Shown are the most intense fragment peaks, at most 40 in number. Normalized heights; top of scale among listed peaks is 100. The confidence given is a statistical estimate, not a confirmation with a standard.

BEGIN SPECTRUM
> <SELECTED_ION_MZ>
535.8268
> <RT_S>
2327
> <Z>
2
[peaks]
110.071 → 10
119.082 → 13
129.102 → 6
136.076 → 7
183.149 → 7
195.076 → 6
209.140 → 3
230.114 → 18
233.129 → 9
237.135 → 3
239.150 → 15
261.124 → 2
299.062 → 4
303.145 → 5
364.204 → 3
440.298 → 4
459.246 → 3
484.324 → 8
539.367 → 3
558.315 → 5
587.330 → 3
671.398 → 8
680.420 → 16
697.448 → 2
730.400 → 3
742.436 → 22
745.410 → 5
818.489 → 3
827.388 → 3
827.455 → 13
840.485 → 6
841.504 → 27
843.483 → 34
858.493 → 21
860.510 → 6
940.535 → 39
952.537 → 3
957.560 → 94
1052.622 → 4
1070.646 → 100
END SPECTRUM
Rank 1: LPYGRPRVL, 99%
Modifications: none; Error: -0.6 ppm; Bond coverage: 5 of 8; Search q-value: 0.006; Protein match: Ectonucleotide pyrophosphatase/phosphodiesterase family member 1 (ENPP1, P22413); Position in protein: 657-665; Protein's organism: Homo sapiens; Neutral mass: 1069.639 Da; Order not shown by the fragments: G4-R5, P6-R7, V8-L9
Fragment annotation: y4 484.324 | y6 697.448 | y7 860.510 | y8 957.560 | b5 587.330 | b7 840.485 | y6-NH3 680.420 | y7-NH3 843.483 | y8-NH3 940.535 | a2 183.149 | precursor 1070.646 | internal-PY-CO 233.129 | internal-PY 261.124 | imm. Y 136.076
Likely interfering peptide: TQVAIVRHF (2+, m/z 535.81): b2 230.114 | y2 303.145 | y3 459.246 | y4 558.315 | y5 671.398 | y6 742.436 | y7 841.504

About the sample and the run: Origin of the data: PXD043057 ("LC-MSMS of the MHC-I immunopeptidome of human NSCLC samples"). The analysed material came from Homo sapiens. Sample details: material: lung tumor tissue; clinical group: non-small cell lung carcinoma; extract: MHC class I immunoprecipitation (W6/32), eluted peptides. No protease step here; the peptides were measured undigested. Measurements were performed with orbitrap as the instrument.